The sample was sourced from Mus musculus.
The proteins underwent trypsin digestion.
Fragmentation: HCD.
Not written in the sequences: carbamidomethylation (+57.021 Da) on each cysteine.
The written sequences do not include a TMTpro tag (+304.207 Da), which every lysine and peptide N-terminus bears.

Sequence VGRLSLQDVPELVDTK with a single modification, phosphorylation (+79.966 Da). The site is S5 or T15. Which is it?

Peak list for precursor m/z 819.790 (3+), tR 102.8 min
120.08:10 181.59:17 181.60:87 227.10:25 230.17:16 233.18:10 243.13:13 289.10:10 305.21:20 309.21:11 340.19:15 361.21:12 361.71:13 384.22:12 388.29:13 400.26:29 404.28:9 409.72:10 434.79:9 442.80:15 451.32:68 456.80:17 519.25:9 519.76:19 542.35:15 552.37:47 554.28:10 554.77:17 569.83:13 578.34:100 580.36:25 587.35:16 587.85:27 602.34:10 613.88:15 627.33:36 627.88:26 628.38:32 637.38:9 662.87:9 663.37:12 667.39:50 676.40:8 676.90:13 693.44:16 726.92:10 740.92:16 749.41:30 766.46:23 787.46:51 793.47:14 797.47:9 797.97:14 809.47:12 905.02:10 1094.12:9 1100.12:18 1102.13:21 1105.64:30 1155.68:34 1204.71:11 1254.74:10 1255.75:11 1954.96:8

The evidence from y2 at 552.37, b8(2+) at 627.33 and y3 at 667.39 fits S5 and not T15. VGRLS(+79.97)LQDVPELVDTK, with S5 as the site.

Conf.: 99%
Annotated peaks: PE internal at 227.10 | EL internal at 243.13 | cleaved tag at 305.21 | b3(2+) at 309.21 | PEL internal at 340.19 | b5-H3PO4(2+) at 400.26 | b1 at 404.28 | y1 at 451.32 | b6-H3PO4(2+) at 456.80 | y2 at 552.37 | PELVD internal at 554.28 | b8-H3PO4(2+) at 578.34 | b8(2+) at 627.33 | b9-H3PO4(2+) at 627.88 | b9-H3PO4(2+)+i at 628.38 | y3 at 667.39 | b10-H3PO4(2+) at 676.40 | b10-H3PO4(2+)+i at 676.90 | b11-H3PO4(2+) at 740.92 | y4 at 766.46 | b12-H3PO4(2+) at 797.47 | b12-H3PO4(2+)+i at 797.97 | y7 at 1105.64 | b8-H3PO4 at 1155.68 | y8 at 1204.71 | b9-H3PO4 at 1254.74 | b9-H3PO4+i at 1255.75